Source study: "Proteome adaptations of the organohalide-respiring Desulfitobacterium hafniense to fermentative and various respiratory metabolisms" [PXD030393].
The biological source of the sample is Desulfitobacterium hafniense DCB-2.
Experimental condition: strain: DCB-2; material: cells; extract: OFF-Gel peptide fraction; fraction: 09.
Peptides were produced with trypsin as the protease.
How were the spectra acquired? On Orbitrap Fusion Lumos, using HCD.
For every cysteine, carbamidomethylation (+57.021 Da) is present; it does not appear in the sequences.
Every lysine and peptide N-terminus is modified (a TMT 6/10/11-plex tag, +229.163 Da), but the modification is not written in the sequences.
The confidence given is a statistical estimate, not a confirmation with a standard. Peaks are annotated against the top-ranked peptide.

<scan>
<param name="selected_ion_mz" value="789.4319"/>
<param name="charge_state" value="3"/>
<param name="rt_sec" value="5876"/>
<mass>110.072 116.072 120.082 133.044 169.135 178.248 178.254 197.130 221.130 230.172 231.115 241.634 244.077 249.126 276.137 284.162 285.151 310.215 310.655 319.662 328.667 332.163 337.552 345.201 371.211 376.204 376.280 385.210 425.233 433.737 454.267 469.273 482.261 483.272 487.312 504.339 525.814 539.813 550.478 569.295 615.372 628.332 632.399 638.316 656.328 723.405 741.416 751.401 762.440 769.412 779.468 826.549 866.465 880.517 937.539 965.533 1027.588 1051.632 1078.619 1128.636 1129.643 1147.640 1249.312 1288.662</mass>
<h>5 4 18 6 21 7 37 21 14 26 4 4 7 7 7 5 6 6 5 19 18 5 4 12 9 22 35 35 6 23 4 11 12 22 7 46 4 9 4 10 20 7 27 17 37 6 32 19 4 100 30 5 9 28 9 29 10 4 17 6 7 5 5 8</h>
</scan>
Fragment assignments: 376.280 is y1 | 504.339 is y2 | 632.399 is y3 | 779.468 is y4 | 880.517 is y5 | 1027.588 is y6 | 1128.636 is y7 | 1288.662 is y8 | 345.201 is b1 | 482.261 is b2 | 241.634 is b2^2+ | 569.295 is b3 | 285.151 is b3^2+ | 656.328 is b4 | 328.667 is b4^2+ | 769.412 is b5 | 385.210 is b5^2+ | 866.465 is b6 | 433.737 is b6^2+ | 965.533 is b7 | 483.272 is b7^2+ | 1078.619 is b8 | 539.813 is b8^2+ | 487.312 is y2-NH3 | 615.372 is y3-NH3 | 762.440 is y4-NH3 | 638.316 is b4-H2O | 319.662 is b4-H2O^2+ | 751.401 is b5-H2O | 376.204 is b5-H2O^2+ | 454.267 is a2 | 628.332 is a4 | 741.416 is a5 | 937.539 is a7 | 169.135 is int(PV-CO) | 197.130 is int(PV) | 221.130 is int(TF-CO) | 231.115 is int(TF-H2O) | 249.126 is int(TF) | 276.137 is int(FQ) | 310.215 is int(LPV) | 110.072 is Imm-H | 120.082 is Imm-F | 133.044 is Imm-C(cam) | 230.172 is whole tag | 1129.643 is y7 M+1
Peptide candidates:
#1 DHSSLPVICTFTFQQK, 99%
Mods: only the fixed ones; Share of listed intensity explained: 86%; Organism: Desulfitobacterium hafniense; Order not shown by the fragments: none